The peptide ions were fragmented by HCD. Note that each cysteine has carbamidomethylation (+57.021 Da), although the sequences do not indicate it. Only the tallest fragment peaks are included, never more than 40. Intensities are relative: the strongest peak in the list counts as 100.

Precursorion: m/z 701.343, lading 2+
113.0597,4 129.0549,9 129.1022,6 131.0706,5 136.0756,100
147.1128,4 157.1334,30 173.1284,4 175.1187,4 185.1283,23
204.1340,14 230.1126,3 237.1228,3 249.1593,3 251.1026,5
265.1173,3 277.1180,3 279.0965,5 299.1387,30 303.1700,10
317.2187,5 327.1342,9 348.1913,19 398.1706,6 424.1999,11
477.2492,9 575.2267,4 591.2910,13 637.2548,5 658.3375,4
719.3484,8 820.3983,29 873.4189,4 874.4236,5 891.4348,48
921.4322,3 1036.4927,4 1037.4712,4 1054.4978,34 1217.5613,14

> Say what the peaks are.
147.11 = y1 +K, 204.13 = y2 +G, 317.22 = y3 +L, 477.25 = y4 +C, 591.29 = y5 +N, 719.35 = y6 +Q, 820.40 = y7 +T, 891.43 = y8 +A, 1054.50 = y9 +Y, 1217.56 = y10 +Y, 185.13 = b2 +AL, 348.19 = b3 +Y, 129.10 = y1-H2O, 873.42 = y8-H2O, 1036.49 = y9-H2O, 1037.47 = y9-NH3, 157.13 = a2, 230.11 = int. TQ, 299.14 = int. YY-CO, 327.13 = int. YY, 398.17 = int. YYA, 136.08 = immonium Y

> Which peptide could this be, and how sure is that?
1. ALYYATQNCLGK [99%]

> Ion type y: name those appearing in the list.
y1, y2, y3, y4, y5, y6, y7, y8, y9 and y10.